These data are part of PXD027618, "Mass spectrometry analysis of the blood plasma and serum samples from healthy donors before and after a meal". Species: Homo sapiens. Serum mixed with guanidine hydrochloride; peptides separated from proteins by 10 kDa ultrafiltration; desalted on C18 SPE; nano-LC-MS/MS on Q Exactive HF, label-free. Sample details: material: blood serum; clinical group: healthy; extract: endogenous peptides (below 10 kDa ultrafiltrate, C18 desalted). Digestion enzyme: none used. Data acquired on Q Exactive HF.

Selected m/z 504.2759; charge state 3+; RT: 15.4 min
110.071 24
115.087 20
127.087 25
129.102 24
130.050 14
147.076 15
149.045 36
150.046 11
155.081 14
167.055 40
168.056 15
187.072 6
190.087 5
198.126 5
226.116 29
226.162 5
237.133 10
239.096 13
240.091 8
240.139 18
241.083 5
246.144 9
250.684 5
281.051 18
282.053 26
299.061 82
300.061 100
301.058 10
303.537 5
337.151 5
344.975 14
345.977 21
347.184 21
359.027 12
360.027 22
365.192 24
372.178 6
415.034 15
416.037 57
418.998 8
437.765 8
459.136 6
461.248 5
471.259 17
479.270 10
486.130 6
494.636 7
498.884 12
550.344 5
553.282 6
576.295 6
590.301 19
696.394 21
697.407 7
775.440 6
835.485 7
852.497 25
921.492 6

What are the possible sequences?
* HVQPQPQPKPQVQ | 99%

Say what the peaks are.
110.071 (Imm-H); 130.050 (y1-17); 147.076 (y1); 237.133 (b2); 246.144 (y2); 347.184 (b3-18); 365.192 (b3); 471.259 (y4); 590.301 (b5); 696.394 (y6)

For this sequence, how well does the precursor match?
The deviation from the calculated m/z of 504.2757 is +0.4 ppm.

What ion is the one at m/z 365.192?
m/z 365.192 represents b3, namely the first 3 residues (HVQ), charge 1+.